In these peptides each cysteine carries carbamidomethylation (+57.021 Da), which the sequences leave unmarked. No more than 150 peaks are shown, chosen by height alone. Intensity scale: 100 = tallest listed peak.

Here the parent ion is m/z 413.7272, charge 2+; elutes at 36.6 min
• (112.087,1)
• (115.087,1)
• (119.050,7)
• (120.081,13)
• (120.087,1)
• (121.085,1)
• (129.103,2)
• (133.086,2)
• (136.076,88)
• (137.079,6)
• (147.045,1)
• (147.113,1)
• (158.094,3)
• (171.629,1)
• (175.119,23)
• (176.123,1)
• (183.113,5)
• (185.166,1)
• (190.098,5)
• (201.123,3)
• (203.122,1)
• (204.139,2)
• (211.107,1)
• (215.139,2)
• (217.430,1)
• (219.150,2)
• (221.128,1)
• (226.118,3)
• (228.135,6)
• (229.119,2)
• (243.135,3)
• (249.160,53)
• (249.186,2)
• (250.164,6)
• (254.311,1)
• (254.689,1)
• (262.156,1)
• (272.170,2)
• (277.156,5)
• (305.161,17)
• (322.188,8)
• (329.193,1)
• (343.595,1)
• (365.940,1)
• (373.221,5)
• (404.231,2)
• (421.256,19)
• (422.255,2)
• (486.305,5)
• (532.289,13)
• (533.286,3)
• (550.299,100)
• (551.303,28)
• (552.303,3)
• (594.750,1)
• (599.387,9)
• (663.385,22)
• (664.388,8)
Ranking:
#1 YIEVFR	99%
Chemical formula: C40H59N9O10; Theoretical neutral mass: 825.4385 Da; Matched intensity: 84%; Bond coverage: 5 of 5; Source protein: Probable RNA-binding protein 19 (RBM19, Q9Y4C8); Protein positions: 361-366
Assigned peaks: 550.299 y4; 136.076 imm(Y); 249.160 a2; 551.303 y4 isotope; 175.119 y1; 663.385 y5; 421.256 y3; 305.161 y2-NH3; 532.289 y4-H2O; 120.081 imm(F); 664.388 y5 isotope; 322.188 y2; 250.164 a2 isotope; 137.079 imm(Y) isotope; 277.156 b2; 552.303 y4 2nd isotope; 201.123 internal EV-CO; 243.135 internal IE; 158.094 y1-NH3; 215.139 internal IE-CO; 229.119 internal EV; 422.255 y3 isotope; 404.231 y3-NH3; 112.087 imm(R-NH3); 211.107 internal EV-H2O; 176.123 y1 isotope; 121.085 imm(F) isotope

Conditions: Origin (species): Homo sapiens. The protein sample was treated with trypsin for digestion. The data were collected using HCD fragmentation.